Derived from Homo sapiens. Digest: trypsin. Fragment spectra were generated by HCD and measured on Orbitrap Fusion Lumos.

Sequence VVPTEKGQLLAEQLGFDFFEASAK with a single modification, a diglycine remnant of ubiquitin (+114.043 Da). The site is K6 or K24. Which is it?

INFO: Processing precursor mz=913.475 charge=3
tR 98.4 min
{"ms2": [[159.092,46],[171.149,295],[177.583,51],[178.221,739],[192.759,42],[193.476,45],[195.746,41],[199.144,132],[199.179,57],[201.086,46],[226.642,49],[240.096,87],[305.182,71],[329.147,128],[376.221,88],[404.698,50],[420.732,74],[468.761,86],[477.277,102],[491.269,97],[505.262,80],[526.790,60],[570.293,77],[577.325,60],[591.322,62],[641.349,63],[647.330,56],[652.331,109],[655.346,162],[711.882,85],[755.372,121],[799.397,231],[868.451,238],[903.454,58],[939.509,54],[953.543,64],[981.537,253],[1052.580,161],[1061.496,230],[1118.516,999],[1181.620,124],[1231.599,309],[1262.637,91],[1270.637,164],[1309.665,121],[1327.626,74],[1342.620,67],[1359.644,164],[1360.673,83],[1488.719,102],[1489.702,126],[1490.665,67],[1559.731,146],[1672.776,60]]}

Site = K6; peptide = VVPTEK[+114.0429]GQLLAEQLGFDFFEASAK. It is K6, and not K24, that fits y7 at 799.397, y10 at 1118.516 and y11 at 1231.599.

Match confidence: 0.99
Annotated peaks: 305.182 = y3, 376.221 = y4, 505.262 = y5, 652.331 = y6, 799.397 = y7, 1061.496 = y9, 1118.516 = y10, 1231.599 = y11, 1359.644 = y12, 1488.719 = y13, 1559.731 = y14, 1270.637 = y22 2+, 199.144 = b2, 1342.620 = y12-NH3, 171.149 = a2, 201.086 = int(AE), 329.147 = int(AEQ), 755.372 = int(PTEK[+114.0429]GQ)